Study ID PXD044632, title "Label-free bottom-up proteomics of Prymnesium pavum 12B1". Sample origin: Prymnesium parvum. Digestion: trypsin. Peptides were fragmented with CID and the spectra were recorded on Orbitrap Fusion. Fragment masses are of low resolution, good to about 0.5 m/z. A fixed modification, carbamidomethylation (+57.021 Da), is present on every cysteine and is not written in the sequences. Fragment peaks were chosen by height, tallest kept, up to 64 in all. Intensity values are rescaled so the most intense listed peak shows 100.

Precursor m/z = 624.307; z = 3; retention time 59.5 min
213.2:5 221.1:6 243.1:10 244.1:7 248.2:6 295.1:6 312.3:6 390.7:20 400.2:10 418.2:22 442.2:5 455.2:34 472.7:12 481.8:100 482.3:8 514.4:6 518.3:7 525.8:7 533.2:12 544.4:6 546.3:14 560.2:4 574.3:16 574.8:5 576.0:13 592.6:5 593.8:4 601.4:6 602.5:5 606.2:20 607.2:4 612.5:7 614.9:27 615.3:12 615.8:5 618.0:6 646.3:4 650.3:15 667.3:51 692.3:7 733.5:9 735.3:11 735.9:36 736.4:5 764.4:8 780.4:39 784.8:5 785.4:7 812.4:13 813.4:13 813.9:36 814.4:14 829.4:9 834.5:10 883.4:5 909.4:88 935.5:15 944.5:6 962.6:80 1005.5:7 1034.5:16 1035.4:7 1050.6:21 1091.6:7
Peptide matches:
#1 HVESDVLEPTNPYAATK (prob. 90%)
Molecular formula: C82H127N21O29
Cleavages seen: 6 of 16
Organism: Prymnesium parvum
Observed mass: 1869.899 Da
Explained peaks:
481.8 y9^2
909.4 b8
962.6 y9
667.3 b6
780.4 b7
455.2 b8^2
390.7 b7^2
650.3 y6
546.3 y10^2
812.4 b15^2
764.4 y7
1091.6 y10
944.5 y9-H2O
248.2 y2